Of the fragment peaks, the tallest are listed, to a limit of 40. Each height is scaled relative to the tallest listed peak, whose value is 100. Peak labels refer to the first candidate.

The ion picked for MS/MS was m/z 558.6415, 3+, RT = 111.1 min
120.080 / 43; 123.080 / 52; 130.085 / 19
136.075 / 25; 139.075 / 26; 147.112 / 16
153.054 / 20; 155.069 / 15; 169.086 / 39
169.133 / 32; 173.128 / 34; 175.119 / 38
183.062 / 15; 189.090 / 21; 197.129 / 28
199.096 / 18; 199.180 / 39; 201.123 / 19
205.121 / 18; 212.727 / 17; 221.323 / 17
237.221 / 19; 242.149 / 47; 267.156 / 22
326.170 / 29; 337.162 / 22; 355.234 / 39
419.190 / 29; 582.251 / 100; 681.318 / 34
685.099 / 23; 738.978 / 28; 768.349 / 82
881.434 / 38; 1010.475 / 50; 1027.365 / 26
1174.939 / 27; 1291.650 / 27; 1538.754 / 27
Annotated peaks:
* 136.075 = imm Y
* 175.119 = y1
* 242.149 = b3
* 326.170 = int(PVE)
* 355.234 = b4
* 419.190 = y3
* 582.251 = y4
* 681.318 = y5
* 768.349 = y6
* 881.434 = y7
* 1010.475 = y8
Top hit: AGLIIPVEISVYEDR (prob. 0.99)
Modifications: none
Molecular formula: C76H124N18O24
Calculated mass: 1672.9036 Da
Intensity explained: 42%
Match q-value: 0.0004
Order not fixed by the main ion series: A1-L3, I5-V7, E13-D14

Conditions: Conditions of this sample: organism: bacterioplankton community (unclassified bacteria); material: seawater, 0.2-3 µm filter fraction (free-living bacteria); setting: coastal North Sea, 1 m depth, spring phytoplankton bloom; time: sampling day 7; time of day: 9 pm (late); fraction: gel slice 19. Protease: trypsin. Fragmentation was carried out by HCD, with Q Exactive as the instrument.